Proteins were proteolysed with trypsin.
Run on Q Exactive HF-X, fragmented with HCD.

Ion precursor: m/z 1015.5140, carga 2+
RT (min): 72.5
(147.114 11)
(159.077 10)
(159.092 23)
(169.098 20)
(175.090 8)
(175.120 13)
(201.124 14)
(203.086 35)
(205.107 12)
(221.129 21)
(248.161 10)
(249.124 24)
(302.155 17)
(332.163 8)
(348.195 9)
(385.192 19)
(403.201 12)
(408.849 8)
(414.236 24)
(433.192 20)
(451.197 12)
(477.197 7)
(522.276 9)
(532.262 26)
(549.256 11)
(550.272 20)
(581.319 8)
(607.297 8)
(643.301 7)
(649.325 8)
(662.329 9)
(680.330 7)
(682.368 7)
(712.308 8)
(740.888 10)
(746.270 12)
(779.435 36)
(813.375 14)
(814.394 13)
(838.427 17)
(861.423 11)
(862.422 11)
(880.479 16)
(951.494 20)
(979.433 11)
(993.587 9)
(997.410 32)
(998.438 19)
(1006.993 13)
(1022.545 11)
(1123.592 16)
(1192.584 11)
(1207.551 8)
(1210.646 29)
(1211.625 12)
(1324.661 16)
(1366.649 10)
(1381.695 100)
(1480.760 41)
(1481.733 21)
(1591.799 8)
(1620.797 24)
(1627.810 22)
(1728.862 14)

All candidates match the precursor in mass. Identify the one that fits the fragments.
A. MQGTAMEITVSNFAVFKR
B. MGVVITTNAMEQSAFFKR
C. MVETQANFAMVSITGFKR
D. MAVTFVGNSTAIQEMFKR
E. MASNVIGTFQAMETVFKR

MAVTFVGNSTAIQEMFKR, choice D. How many b and y ions does each candidate match? 1 for A, 1 for B, 1 for C, 19 for D and 3 for E.

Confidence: 99%
Peak annotations: {"1381.695": "y12", "1480.760": "y13", "203.086": "b2", "1210.646": "y10", "532.262": "b5-H2O", "414.236": "internal-TAIQ", "249.124": "internal-TF", "1627.810": "y14", "221.129": "internal-TF-CO", "550.272": "b5", "951.494": "y7", "385.192": "b4-H2O", "302.155": "b3", "838.427": "y6", "1123.592": "y9", "1324.661": "y11", "1728.862": "y15", "201.124": "internal-VT", "175.120": "y1", "1006.993": "precursor-NH3++", "403.201": "b4", "1022.545": "y8", "1192.584": "b12", "740.888": "y13++", "348.195": "internal-VTF", "522.276": "a5", "649.325": "b6", "581.319": "y4", "175.090": "a2"}